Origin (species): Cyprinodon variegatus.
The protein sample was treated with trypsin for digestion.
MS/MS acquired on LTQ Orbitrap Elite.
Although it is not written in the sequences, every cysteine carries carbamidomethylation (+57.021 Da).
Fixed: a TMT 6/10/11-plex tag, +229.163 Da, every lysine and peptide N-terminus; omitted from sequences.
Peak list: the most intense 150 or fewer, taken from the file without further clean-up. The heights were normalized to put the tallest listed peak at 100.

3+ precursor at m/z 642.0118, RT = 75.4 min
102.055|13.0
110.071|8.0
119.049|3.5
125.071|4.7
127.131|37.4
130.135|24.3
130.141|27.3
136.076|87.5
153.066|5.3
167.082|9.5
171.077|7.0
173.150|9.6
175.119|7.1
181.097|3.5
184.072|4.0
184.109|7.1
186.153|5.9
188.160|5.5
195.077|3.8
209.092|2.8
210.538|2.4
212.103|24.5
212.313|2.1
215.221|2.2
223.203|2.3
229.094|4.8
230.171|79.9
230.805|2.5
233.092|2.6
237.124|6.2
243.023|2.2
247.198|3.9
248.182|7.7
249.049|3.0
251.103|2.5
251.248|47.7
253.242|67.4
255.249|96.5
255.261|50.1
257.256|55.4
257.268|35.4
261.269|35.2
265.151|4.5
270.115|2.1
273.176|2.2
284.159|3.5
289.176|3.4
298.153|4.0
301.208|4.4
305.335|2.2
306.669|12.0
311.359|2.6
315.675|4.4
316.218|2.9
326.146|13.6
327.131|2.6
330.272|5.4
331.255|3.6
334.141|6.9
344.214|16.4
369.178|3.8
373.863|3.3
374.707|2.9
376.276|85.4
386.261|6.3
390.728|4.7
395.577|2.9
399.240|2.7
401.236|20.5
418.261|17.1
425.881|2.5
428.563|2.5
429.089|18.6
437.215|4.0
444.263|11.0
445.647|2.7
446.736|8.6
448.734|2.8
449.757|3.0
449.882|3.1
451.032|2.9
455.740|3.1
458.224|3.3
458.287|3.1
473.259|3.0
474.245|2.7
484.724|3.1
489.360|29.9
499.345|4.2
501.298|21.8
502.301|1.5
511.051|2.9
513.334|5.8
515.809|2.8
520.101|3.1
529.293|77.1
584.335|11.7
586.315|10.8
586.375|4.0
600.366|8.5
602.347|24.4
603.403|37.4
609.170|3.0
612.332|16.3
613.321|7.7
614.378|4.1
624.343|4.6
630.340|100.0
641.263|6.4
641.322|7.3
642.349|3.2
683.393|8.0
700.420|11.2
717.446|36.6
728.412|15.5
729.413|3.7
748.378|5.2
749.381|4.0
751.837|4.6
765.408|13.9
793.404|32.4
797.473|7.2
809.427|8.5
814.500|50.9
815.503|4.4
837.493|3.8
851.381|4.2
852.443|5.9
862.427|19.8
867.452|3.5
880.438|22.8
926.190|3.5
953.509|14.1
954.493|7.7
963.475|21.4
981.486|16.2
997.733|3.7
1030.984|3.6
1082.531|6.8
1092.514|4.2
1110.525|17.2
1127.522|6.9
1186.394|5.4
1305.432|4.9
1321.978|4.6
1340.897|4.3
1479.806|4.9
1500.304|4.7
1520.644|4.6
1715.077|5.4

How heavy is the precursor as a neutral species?
1923.014 Da, found by subtracting 1.00728 from the m/z and multiplying the difference by 3.

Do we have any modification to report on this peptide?
No reportable modification.

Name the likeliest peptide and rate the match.
NGQTYSTEPNNLK
Conf.: 0.99
Lower-ranked matches: -

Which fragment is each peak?
630.340 → b4
136.076 → immonium Y
376.276 → y1
230.171 → tag ion
529.293 → b3
814.500 → y5
603.403 → y3
127.131 → reporter
717.446 → y4
793.404 → b5
489.360 → y2
130.141 → reporter
212.103 → int. PN
602.347 → a4
130.135 → reporter
880.438 → b6
501.298 → a3
963.475 → b7-18
401.236 → b2
862.427 → b6-18
1110.525 → b8
344.214 → b1
612.332 → b4-18
981.486 → b7
765.408 → a5
326.146 → int. PNN
102.055 → immonium E
700.420 → y4-17
613.321 → b4-17
797.473 → y5-17
184.109 → int. PN-28
1082.531 → a8
852.443 → a6
229.094 → int. NN
815.503 → y5 M+1
1092.514 → b8-18
586.375 → y3-17
316.218 → a1
399.240 → y5-17(2+)
233.092 → int. YS-18
251.103 → int. YS
502.301 → a3 M+1

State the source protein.
Large ribosomal subunit protein eL28 (A0A3Q2DKE8), residues 21 to 33.

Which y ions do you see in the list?
y1, y2, y3, y4 and y5.